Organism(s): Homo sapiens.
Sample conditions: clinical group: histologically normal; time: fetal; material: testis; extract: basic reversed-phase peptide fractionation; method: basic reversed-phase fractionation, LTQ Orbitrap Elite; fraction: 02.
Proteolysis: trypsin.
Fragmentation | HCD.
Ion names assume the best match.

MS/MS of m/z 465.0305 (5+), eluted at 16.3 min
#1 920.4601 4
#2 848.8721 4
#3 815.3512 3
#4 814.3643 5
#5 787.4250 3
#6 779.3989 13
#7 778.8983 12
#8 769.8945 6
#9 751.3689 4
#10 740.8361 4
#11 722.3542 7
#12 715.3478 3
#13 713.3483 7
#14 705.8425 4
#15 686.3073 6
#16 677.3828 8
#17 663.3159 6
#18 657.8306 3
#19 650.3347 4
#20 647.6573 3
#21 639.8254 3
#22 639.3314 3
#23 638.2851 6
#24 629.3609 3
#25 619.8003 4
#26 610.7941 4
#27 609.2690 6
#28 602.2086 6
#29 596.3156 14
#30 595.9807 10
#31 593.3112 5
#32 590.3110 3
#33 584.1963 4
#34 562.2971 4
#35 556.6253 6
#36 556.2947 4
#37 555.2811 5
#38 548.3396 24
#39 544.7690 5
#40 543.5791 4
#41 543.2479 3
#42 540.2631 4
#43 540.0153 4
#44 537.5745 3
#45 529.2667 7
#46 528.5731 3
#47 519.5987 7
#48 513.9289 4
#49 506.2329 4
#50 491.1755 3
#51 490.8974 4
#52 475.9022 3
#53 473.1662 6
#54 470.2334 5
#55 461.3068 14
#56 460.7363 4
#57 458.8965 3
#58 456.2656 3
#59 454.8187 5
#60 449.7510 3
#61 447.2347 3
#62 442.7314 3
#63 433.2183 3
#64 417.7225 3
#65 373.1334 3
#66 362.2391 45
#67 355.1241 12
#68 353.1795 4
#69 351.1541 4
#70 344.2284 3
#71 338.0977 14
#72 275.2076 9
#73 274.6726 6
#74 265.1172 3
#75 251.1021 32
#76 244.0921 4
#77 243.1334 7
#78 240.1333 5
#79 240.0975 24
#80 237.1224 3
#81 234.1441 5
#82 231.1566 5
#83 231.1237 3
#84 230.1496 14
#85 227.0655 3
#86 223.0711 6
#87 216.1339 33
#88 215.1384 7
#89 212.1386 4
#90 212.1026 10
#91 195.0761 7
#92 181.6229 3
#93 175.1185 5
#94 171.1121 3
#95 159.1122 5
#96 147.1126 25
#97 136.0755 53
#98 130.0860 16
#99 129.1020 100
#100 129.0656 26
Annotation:
y1	147.1126
y2	275.2076
y3	362.2391
y3^2	181.6229
y4	461.3068
y4^2	231.1566
y5	548.3396
y5^2	274.6726
y6	677.3828
y8	920.4601
y8^2	460.7363
y9^2	529.2667
y9^3	353.1795
y10^2	593.3112
y11^2	657.8306
y12^2	722.3542
y13^2	778.8983
y13^3	519.5987
y14^3	562.2971
y15^3	595.9807
y16^3	650.3347
b3	373.1334
y1-H2O	129.1020
y1-NH3	130.0860
y3-H2O	344.2284
y12-H2O^2	713.3483
y13-H2O^2	769.8945
b2-H2O	240.0975
b3-H2O	355.1241
b13-NH3^2	814.3643
imm Y	136.0755
y15^3+i	596.3156
y13^2+i	779.3989
Candidate sequences:
1. EQDYTKLEEKHNEESVSKK, probability 0.99
Elemental formula: C98H157N27O38 | Precursor mass error: -0.9 ppm | Bond coverage: 15 of 18 | From protein: Early endosome antigen 1 (EEA1, Q15075) | Protein's organism: Homo sapiens | Measured neutral mass: 2320.116 Da | Residues the ladder does not order: E1-D3, N12-E13